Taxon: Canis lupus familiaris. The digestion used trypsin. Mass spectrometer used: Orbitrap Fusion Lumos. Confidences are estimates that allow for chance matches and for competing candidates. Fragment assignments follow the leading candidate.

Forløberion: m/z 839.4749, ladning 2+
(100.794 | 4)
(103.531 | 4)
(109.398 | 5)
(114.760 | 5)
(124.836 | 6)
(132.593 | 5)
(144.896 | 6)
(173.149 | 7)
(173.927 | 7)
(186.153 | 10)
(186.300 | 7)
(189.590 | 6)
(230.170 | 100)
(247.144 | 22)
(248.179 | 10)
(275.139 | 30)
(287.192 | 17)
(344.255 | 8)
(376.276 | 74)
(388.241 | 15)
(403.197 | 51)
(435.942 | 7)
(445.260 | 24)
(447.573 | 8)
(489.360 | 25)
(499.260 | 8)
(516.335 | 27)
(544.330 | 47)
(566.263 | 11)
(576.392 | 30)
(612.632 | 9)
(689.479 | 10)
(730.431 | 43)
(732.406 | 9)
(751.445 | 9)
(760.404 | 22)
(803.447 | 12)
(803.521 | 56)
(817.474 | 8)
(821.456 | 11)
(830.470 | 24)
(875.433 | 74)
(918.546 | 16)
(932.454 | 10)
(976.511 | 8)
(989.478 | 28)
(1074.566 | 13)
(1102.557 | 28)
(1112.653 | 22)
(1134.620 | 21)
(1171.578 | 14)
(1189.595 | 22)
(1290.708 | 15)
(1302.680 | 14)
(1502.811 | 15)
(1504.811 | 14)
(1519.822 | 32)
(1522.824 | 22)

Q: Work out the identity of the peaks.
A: 376.276 -> y1 +K[+229.1629]; 489.360 -> y2 +I; 576.392 -> y3 +S; 689.479 -> y4 +L; 803.521 -> y6 +GG; 918.546 -> y7 +D; 1134.620 -> y9 +SE; 1290.708 -> y11 +GV; 287.192 -> b1 +[+229.1629]-G; 388.241 -> b2 +T; 445.260 -> b3 +G; 544.330 -> b4 +V; 760.404 -> b6 +SE; 875.433 -> b7 +D; 932.454 -> b8 +G; 989.478 -> b9 +G; 1102.557 -> b10 +L; 1189.595 -> b11 +S; 1302.680 -> b12 +I; 1171.578 -> b11-H2O; 516.335 -> a4; 732.406 -> a6; 1074.566 -> a10; 830.470 -> p-H2O++; 230.170 -> tag ion

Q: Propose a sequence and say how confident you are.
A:
* [+229.1629]-GTGVSEDGGLSIK[+229.1629]: 99%

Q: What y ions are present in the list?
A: y1, y2, y3, y4, y6, y7, y9 and y11.

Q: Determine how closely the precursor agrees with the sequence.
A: Calc. m/z 839.4748, error +0.1 ppm.

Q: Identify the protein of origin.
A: Inner nuclear membrane protein Man1 (LEMD3, A0A8P0NPA0), residues 718 to 730; it is shared, with other genes numbering 9.